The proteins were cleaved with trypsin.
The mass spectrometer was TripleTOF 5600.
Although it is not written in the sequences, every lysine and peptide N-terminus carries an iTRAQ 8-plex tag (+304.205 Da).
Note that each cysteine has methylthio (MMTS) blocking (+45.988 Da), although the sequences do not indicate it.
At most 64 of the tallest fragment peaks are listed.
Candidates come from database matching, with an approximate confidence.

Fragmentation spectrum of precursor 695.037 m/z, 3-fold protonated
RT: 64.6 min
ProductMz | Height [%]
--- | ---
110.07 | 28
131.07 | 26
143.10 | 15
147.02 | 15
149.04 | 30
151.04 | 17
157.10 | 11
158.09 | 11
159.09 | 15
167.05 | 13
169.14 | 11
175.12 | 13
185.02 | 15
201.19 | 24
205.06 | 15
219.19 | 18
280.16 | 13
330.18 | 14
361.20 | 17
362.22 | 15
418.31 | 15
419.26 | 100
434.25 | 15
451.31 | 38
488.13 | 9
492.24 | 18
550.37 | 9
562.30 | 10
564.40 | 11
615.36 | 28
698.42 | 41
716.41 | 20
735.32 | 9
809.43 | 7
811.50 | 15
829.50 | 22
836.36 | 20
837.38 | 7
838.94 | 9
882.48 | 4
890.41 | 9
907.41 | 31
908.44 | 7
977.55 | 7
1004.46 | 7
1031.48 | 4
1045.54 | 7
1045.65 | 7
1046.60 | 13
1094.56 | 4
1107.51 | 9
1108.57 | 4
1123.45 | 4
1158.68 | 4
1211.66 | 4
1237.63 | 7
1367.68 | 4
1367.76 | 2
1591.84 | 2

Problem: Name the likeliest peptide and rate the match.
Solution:
1. NPVTIFSLATNEMWR - 99%

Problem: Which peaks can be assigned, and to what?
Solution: y1 = 175.12; y2 = 361.20; y3 = 492.24; y5 = 735.32; y6 = 836.36; y7 = 907.41; y9 = 1107.51; y11 = 1367.68; b1 = 419.26; b5 = 829.50; b12 = 1591.84; y1-NH3 = 158.09; b4-H2O = 698.42; b5-H2O = 811.50; b7-NH3 = 1046.60; b8-H2O = 1158.68; imm(W) = 159.09

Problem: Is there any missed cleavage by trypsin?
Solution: Count: 0.